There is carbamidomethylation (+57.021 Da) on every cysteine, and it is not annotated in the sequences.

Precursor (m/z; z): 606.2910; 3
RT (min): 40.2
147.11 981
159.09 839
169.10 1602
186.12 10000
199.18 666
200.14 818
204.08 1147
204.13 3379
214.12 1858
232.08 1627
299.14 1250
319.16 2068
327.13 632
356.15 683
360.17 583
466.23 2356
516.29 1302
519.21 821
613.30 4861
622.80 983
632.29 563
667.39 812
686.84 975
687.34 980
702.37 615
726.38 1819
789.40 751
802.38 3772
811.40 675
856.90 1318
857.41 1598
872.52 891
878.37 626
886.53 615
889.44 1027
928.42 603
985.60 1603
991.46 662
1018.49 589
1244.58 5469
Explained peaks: {"147.11": "y1", "186.12": "a2", "200.14": "internal AK", "204.08": "internal CA-CO", "204.13": "y2", "214.12": "b2", "232.08": "internal CA", "319.16": "y3", "356.15": "internal PEE", "360.17": "internal CAK", "466.23": "y4", "519.21": "internal PEEY", "613.30": "y5", "622.80": "y10²⁺", "632.29": "internal PEEYI", "686.84": "y11²⁺", "687.34": "y11²⁺ isotope", "726.38": "y6", "802.38": "y13²⁺", "889.44": "y7", "928.42": "b8", "1018.49": "y8", "1244.58": "y10"}
Best hit: NVCAKPEEYIFFDGK (confident, 99%)
Mods: only the fixed ones
Chemical formula: C83H121N19O25S
Calculated monoisotopic mass: 1815.8502 Da
Share of listed intensity explained: 74%
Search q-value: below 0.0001
Precursor neutral mass: 1815.851 Da

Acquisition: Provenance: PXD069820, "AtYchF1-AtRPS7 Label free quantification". Sample origin: Arabidopsis thaliana. Sample details: material: whole seedlings; time: 11 days old. Protease used: trypsin. Instrument: Orbitrap Fusion Lumos (fragmentation by HCD).